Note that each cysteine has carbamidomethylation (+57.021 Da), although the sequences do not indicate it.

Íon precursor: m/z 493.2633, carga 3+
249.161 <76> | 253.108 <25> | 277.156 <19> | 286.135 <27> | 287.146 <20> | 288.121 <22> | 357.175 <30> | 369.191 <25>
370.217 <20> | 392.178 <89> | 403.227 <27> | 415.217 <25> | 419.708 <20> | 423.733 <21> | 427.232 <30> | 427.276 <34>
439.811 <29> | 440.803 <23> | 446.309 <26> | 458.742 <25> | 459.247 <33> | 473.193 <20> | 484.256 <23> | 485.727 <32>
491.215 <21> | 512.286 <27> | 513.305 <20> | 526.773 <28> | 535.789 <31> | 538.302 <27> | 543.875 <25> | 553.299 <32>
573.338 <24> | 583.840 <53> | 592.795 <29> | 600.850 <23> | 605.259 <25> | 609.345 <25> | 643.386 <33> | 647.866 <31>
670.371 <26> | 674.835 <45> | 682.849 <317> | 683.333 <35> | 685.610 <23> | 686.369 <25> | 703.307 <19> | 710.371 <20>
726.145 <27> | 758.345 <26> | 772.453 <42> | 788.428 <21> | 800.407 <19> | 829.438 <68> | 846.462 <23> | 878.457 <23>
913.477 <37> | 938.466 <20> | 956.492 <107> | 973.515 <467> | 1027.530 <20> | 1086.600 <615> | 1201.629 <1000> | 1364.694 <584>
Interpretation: LYDIGAGTNEIRR
Probability: 99%
Other candidates: -
Formula: C63H104N20O21 | Precursor mass error: -0.3 ppm | Explained intensity: 72% | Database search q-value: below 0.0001 | Precursor neutral mass: 1476.768 Da | Order not fixed by the main ion series: G5-G7, T8-N9, E10-R13
Marked peaks:
m/z 249.161: a_2
m/z 277.156: b_2
m/z 357.175: internal NEI
m/z 392.178: b_3
m/z 427.276: y_3-NH3
m/z 573.338: y_4
m/z 592.795: y_11-NH3^2
m/z 670.371: y_5-NH3
m/z 682.849: y_12^2
m/z 788.428: y_6
m/z 956.492: y_9-NH3
m/z 973.515: y_9
m/z 1086.600: y_10
m/z 1201.629: y_11
m/z 1364.694: y_12

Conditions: Sample source (organism): Caulobacter vibrioides NA1000. The sample: strain: NA1000; medium: PYE. For digestion, trypsin was used. Run on timsTOF Pro.